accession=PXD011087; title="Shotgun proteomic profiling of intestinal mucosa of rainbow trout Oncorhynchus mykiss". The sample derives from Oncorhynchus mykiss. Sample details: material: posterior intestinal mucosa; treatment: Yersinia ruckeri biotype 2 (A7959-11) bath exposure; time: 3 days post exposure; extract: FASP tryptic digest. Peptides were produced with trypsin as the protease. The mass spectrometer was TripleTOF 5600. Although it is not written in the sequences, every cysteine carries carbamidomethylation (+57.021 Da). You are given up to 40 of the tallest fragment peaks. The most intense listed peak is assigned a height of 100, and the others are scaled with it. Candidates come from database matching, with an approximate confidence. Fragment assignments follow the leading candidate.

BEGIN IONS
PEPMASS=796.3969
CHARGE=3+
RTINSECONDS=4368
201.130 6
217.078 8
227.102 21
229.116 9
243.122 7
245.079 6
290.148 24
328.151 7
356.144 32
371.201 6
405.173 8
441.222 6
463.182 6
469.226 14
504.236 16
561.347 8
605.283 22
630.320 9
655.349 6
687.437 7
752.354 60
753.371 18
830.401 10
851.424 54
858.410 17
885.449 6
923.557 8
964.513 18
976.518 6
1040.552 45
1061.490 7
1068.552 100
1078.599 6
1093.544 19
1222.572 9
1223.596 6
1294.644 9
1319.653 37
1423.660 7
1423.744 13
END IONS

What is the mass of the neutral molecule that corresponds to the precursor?
2386.169 Da, i.e. (m/z − 1.00728) × 3.

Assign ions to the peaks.
290.148 y2; 405.173 y3; 504.236 y4; 605.283 y5; 752.354 y6; 851.424 y7; 964.513 y8; 1093.544 y9; 1222.572 y10; 1319.653 y11; 630.320 b6; 858.410 b8; 1068.552 b10; 1294.644 b12; 469.226 b9-H2O++; 1040.552 a10; 227.102 internal-PE; 356.144 internal-PEE

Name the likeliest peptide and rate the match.
GSETVRPMPLPEELVFTVDDR (confidence 99%)

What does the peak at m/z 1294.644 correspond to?
The ion b12 accounts for m/z 1294.644: the first 12 residues (GSETVRPMPLPE), charge 1+.

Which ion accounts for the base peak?
The peak at m/z 1068.552 is assigned to b10, which represents the first 10 residues (GSETVRPMPL), charge 1+.